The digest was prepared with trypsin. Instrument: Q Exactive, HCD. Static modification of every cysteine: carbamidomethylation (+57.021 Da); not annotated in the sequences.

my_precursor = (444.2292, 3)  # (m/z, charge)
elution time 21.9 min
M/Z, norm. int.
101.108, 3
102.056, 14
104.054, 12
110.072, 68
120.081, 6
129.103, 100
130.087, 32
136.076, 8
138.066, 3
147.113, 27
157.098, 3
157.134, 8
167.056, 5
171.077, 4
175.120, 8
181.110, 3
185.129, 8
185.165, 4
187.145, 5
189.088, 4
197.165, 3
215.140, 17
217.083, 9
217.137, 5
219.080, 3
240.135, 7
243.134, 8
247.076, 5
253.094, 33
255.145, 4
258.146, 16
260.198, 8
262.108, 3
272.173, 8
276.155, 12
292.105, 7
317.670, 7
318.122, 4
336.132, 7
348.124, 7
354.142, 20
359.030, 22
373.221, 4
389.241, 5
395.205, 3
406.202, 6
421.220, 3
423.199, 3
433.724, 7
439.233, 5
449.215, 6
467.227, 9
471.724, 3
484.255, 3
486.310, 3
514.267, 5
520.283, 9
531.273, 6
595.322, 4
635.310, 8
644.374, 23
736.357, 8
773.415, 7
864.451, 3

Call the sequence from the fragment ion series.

The 3+ precursor ion, m/z 444.2292, has neutral mass 1329.666 Da.

y series, C-terminal end first, starting from the mass of water plus a proton (19.018):
y1 147.113: +128.095 = K
y2 276.155: +129.042 = E
y3 389.241: +113.086 = L/I
y4 520.283: +131.042 = M
y5 635.310: +115.027 = D
y6 736.357: +101.047 = T
y7 864.451: +128.094 = K
Gap from the last y ion to MH+: 466.22 = a gap, left open

b ladder from the N-terminus, baseline proton = 1.007:
b2 253.094: +252.087 = tentatively D + H, order unknown
b3 354.142: +101.048 = T
b4 467.227: +113.085 = L/I
b5 595.322: +128.095 = K

Putting the steps together: <gap 252.087>TLKTDMLEK. This is not a full sequence. Each L may be isoleucine.

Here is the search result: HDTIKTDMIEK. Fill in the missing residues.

HD accounts for the 252.087 gap (calc. 252.086).
The whole peptide comes to 1329.660 Da, against 1329.666 measured.

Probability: 99%
Ions assigned:
m/z 101.108: imm. K
m/z 102.056: imm. E
m/z 104.054: imm. M
m/z 110.072: imm. H
m/z 129.103: y1-H2O
m/z 130.087: y1-NH3
m/z 147.113: y1
m/z 187.145: TI-CO internal
m/z 189.088: DT-CO internal
m/z 215.140: TI internal
m/z 217.083: DT internal
m/z 219.080: DM-CO internal
m/z 243.134: IE internal
m/z 247.076: DM internal
m/z 253.094: b2
m/z 258.146: y2-H2O
m/z 276.155: y2
m/z 336.132: b3-H2O
m/z 348.124: TDM internal
m/z 354.142: b3
m/z 389.241: y3
m/z 406.202: b7 2+
m/z 439.233: a4
m/z 449.215: b4-H2O
m/z 467.227: b4
m/z 471.724: b8 2+
m/z 520.283: y4
m/z 595.322: b5
m/z 635.310: y5
m/z 736.357: y6
m/z 864.451: y7